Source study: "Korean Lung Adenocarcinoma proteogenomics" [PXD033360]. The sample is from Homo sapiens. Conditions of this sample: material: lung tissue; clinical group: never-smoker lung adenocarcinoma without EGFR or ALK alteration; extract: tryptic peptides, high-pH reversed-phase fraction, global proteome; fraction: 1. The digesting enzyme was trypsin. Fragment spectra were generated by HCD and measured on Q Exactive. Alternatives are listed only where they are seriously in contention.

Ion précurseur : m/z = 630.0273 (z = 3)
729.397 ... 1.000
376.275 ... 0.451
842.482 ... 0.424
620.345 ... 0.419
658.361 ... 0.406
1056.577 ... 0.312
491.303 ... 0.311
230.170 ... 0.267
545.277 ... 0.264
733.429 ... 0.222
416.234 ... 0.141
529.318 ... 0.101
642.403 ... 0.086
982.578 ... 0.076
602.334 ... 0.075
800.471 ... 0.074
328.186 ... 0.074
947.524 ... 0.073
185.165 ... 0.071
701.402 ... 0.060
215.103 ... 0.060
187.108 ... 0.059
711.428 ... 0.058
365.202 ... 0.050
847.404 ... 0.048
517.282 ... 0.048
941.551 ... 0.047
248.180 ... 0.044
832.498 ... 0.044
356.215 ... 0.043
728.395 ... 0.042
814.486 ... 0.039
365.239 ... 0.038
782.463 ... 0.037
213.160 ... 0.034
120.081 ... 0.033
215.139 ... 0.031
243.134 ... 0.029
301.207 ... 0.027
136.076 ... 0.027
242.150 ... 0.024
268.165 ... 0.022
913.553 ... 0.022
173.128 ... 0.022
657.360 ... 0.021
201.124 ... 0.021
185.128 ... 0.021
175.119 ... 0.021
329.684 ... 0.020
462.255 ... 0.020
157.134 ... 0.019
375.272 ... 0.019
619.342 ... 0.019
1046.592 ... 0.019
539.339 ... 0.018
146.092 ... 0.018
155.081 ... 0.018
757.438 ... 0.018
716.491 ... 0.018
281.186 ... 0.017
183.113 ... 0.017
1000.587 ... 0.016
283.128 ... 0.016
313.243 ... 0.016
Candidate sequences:
1. [TMT6plex]-ADELALVDVLEDK[TMT6plex], 0.50
2. [TMT6plex]-ADELALVDVIEDK[TMT6plex], 0.50
Matched peaks for the leading candidate: 157.13 (LA-CO internal) | 185.13 (LA internal) | 185.17 (LV-CO internal) | 187.11 (VD-CO internal) | 213.16 (LV internal) | 215.10 (VD internal) | 215.14 (EL-CO internal) | 230.17 (whole tag) | 243.13 (EL internal) | 301.21 (b1) | 328.19 (LVD internal) | 376.28 (y1) | 416.23 (b2) | 491.30 (y2) | 517.28 (a3) | 545.28 (b3) | 602.33 (y3-H2O) | 620.35 (y3) | 658.36 (b4) | 701.40 (a5) | 729.40 (b5) | 733.43 (y4) | 814.49 (y5-H2O) | 832.50 (y5) | 842.48 (b6) | 913.55 (a7) | 941.55 (b7) | 947.52 (y6) | 1046.59 (y7) | 1056.58 (b8)